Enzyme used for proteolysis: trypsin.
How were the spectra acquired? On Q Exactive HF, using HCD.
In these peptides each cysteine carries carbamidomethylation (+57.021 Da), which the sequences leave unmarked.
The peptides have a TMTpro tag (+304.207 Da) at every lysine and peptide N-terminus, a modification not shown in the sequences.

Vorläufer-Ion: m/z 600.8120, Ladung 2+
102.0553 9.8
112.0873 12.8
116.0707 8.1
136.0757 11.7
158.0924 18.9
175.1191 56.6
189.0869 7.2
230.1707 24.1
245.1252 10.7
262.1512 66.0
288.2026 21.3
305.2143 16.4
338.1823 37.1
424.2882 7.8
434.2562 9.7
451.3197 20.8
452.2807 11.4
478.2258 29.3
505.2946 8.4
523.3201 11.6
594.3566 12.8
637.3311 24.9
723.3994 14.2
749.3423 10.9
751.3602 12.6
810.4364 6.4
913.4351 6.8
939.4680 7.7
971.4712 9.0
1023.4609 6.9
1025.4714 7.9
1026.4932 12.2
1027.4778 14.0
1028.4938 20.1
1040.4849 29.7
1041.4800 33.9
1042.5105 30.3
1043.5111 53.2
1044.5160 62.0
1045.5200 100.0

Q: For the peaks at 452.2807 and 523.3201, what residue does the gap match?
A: The difference is 71.0394, which corresponds to alanine (A), residue mass 71.0371.

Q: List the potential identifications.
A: FAAESESR (99%)

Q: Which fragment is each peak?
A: imm E 102.0553; imm R-17 112.0873; y1-17 158.0924; y1 175.1191; y2-17 245.1252; y2 262.1512; cleaved tag 305.2143; a1 424.2882; b1 452.2807; y4 478.2258; b2 523.3201; b3 594.3566; b4 723.3994; y7 749.3423; b5 810.4364; b6 939.4680

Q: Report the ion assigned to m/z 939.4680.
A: The peak at m/z 939.4680 is b6: the first 6 residues (FAAESE), charge 1+.

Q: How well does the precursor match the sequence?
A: Calculated m/z: 600.8126; error: -1.0 ppm.